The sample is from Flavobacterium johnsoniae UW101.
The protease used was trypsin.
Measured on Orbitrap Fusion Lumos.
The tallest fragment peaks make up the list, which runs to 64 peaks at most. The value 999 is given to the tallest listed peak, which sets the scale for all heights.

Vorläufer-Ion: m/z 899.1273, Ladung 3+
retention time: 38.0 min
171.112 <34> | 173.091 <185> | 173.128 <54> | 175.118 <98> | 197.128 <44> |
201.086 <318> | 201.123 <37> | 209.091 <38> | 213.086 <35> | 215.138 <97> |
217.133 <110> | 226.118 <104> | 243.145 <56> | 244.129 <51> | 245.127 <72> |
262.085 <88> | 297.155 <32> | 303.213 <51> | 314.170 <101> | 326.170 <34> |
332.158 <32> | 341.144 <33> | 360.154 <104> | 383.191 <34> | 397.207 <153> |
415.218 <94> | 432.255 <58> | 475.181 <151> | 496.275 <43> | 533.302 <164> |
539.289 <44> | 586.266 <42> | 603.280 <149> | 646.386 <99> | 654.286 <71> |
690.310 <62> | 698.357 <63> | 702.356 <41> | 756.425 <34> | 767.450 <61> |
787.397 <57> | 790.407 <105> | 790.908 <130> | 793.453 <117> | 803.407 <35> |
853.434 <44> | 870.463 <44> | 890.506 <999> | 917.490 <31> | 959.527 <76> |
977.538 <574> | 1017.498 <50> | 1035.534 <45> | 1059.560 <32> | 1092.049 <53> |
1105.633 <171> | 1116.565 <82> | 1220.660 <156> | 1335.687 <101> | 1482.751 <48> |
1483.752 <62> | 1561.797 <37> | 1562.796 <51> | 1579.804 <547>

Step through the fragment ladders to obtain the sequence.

The neutral mass calculated from the precursor m/z 899.1273 and charge 3+ is 2694.360 Da.

y ladder, starting at 19.018 for water plus a proton, read from the C-terminus:
y1 175.118: +156.100 = R
y ion 432.255: +257.137 = tentatively E + K, or R + T, order unknown
y ion 533.302: +101.047 = T
y ion 646.386: +113.084 = L/I
y ion 793.453: +147.067 = F
y ion 890.506: +97.053 = P
y ion 977.538: +87.032 = S
y ion 1105.633: +128.095 = K
y ion 1220.660: +115.027 = D
y ion 1335.687: +115.027 = D
y ion 1482.751: +147.064 = F
y ion 1579.804: +97.053 = P
Going from the last y ion to the whole peptide (MH+): 1115.56 = residues not identified by this step

b series, read from the N-terminus, beginning at a proton (1.007):
b2 201.086: +200.079 = tentatively A + E, order unknown
b3 314.170: +113.084 = L/I
b4 415.218: +101.048 = T
b ion 756.425: +341.207 = residues not identified by this step
b ion 870.463: +114.038 = N
b ion 1017.498: +147.035 = M(+15.99)
b ion 1116.565: +99.067 = V

Sequence with mass gaps: [200.079 Da]LT[341.207 Da]NM[Oxidation]VPFDDKSPFLT[257.137 Da]R. L stands for leucine or isoleucine, which have the same mass.

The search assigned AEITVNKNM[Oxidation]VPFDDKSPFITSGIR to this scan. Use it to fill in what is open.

200.079 = AE (calculated 200.080)
341.207 = VNK (calculated 341.206)
257.137 = SGI (calculated 257.138)
Whole peptide: calculated 2694.369 Da, measured 2694.360.

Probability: 99%
What each peak is: 171.112 [internal-GI], 173.091 [a2], 173.128 [internal-TV-CO], 175.118 [y1], 197.128 [internal-VP], 201.086 [b2], 201.123 [internal-TV], 215.138 [internal-IT], 217.133 [internal-PF-CO], 243.145 [internal-NK], 244.129 [internal-DK], 245.127 [internal-PF], 262.085 [internal-NM[Oxidation]], 314.170 [b3], 332.158 [internal-SPF], 360.154 [internal-PFD], 397.207 [b4-H2O], 415.218 [b4], 432.255 [y4], 475.181 [internal-PFDD], 496.275 [b5-H2O], 533.302 [y5], 646.386 [y6], 690.310 [internal-PFDDKS], 756.425 [b7], 790.407 [y14²⁺], 790.908 [y14²⁺ isotope], 793.453 [y7], 853.434 [b8-NH3], 870.463 [b8], 890.506 [y8], 959.527 [y9-H2O], 977.538 [y9], 1017.498 [b9], 1105.633 [y10], 1116.565 [b10], 1220.660 [y11], 1335.687 [y12], 1482.751 [y13], 1483.752 [y13 isotope], 1561.797 [y14-H2O], 1562.796 [y14-H2O isotope], 1579.804 [y14]